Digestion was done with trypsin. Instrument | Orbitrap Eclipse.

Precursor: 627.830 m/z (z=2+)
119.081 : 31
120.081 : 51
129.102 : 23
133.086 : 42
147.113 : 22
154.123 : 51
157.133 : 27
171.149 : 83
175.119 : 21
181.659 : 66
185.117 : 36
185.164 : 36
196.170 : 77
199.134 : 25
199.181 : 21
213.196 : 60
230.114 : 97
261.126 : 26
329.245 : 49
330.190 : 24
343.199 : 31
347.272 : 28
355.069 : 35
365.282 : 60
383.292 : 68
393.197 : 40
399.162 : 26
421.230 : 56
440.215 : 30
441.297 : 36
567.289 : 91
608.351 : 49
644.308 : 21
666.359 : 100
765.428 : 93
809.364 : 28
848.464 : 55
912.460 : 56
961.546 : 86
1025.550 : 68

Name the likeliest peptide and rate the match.
#1 TQLM[+15.9949]VVSFTGR (99%)

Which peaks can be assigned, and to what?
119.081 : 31 n/a
120.081 : 51 F immonium
129.102 : 23 n/a
133.086 : 42 n/a
147.113 : 22 n/a
154.123 : 51 n/a
157.133 : 27 n/a
171.149 : 83 n/a
175.119 : 21 y1
181.659 : 66 n/a
185.117 : 36 n/a
185.164 : 36 n/a
196.170 : 77 n/a
199.134 : 25 n/a
199.181 : 21 n/a
213.196 : 60 n/a
230.114 : 97 b2
261.126 : 26 n/a
329.245 : 49 n/a
330.190 : 24 n/a
343.199 : 31 b3
347.272 : 28 n/a
355.069 : 35 n/a
365.282 : 60 n/a
383.292 : 68 n/a
393.197 : 40 n/a
399.162 : 26 n/a
421.230 : 56 n/a
440.215 : 30 n/a
441.297 : 36 n/a
567.289 : 91 y5
608.351 : 49 n/a
644.308 : 21 n/a
666.359 : 100 y6
765.428 : 93 y7
809.364 : 28 n/a
848.464 : 55 y8-64
912.460 : 56 y8
961.546 : 86 y9-64
1025.550 : 68 y9

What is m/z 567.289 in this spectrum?
Identity of m/z 567.289: y5 - the last 5 residues (SFTGR), charge 1+.

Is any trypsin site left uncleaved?
No.

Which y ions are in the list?
y1, y5, y6, y7, y8 and y9.